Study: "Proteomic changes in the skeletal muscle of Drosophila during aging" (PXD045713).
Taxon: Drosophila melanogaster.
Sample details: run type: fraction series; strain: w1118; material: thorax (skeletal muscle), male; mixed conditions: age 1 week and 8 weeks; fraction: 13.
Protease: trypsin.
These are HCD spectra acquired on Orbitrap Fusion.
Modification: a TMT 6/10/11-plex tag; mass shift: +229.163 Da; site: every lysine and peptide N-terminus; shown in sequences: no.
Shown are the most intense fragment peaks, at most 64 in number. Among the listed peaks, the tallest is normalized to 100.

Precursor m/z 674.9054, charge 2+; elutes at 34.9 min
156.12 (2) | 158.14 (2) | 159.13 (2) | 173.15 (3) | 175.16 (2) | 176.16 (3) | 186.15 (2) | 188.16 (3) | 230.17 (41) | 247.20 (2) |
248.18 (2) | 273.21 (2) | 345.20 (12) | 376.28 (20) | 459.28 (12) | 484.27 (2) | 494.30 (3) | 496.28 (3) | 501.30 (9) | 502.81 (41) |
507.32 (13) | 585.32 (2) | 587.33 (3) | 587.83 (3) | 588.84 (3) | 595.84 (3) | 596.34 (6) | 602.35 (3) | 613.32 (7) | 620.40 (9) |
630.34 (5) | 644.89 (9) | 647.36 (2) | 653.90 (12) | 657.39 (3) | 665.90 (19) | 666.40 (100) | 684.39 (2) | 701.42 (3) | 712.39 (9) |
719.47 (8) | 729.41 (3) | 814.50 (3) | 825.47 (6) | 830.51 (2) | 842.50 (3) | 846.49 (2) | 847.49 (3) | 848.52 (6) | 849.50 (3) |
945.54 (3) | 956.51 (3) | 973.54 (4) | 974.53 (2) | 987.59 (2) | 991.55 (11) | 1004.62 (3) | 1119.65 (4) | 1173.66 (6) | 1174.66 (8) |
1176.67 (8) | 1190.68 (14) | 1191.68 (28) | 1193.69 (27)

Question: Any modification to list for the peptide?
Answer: No reportable modification.

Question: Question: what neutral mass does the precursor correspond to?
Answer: In daltons, 1347.796, from (m/z − 1.00728) × 2.

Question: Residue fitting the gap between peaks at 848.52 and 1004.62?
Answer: With a residue mass of 156.10, arginine (R) matches the gap of 156.10.

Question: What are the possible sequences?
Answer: DREVIMK
Confidence: 0.99

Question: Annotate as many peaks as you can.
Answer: 230.17 is whole tag | 345.20 is b1+ | 376.28 is y1+ | 484.27 is b2-NH3+ | 494.30 is y6-NH3++ | 501.30 is b2+ | 502.81 is y6++ | 507.32 is y2+ | 602.35 is a3+ | 613.32 is b3-NH3+ | 620.40 is y3+ | 630.34 is b3+ | 665.90 is parent-H2O++ | 666.40 is parent-NH3++ | 701.42 is a4+ | 712.39 is b4-NH3+ | 719.47 is y4+ | 729.41 is b4+ | 814.50 is a5+ | 825.47 is b5-NH3+ | 830.51 is y5-H2O+ | 842.50 is b5+ | 848.52 is y5+ | 945.54 is a6+ | 956.51 is b6-NH3+ | 973.54 is b6+ | 987.59 is y6-NH3+ | 1004.62 is y6+

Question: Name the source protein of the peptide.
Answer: Eukaryotic initiation factor 4A (eIF4A, Q02748), residues 307 to 313; the same sequence is also encoded elsewhere (other genes: 1).

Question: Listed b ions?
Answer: b1, b2, b3, b4, b5 and b6.

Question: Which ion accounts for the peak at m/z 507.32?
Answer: The signal at m/z 507.32 corresponds to y2+, namely the last 2 residues (MK), charge 1+.

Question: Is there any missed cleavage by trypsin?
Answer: The chain stayed uncut after R2, which makes 1.